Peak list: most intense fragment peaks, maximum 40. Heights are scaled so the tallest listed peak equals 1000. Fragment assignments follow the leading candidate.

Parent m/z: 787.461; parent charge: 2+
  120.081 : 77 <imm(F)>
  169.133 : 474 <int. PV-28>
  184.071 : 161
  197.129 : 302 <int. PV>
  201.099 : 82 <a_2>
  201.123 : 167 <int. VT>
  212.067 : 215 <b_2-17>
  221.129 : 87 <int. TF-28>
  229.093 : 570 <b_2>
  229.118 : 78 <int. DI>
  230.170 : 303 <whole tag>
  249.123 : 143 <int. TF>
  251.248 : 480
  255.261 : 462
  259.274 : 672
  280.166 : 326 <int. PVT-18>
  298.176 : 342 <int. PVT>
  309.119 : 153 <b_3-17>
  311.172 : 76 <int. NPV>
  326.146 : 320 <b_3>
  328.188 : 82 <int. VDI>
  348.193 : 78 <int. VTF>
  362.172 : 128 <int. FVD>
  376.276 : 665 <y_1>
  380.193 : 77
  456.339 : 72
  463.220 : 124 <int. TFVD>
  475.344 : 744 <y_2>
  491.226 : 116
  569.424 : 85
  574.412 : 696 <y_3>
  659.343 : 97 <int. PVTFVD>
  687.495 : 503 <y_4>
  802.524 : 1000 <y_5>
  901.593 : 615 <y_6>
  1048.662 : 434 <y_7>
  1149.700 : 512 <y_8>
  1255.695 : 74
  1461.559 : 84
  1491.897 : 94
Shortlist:
1) NNPVTFVDIVVK(tmt) - confident
Mods: a TMT 6/10/11-plex tag on K12; Chemical formula: C70[13C]4H121N16[15N]O20; Order not shown by the fragments: none

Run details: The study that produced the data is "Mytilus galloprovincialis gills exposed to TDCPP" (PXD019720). Organism: Mytilus galloprovincialis. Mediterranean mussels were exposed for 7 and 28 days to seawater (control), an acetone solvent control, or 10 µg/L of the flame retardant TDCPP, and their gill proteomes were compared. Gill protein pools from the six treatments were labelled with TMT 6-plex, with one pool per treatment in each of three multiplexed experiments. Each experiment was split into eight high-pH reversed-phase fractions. Conditions of this sample: run type: fraction series; material: gills; mixed conditions: control, solvent control (acetone) and TDCPP 10 µg/L at 7 and 28 days; extract: high pH reversed-phase peptide fraction; fraction: fraction 5. The peptides come from proteins digested with trypsin. MS used: LTQ Orbitrap Elite.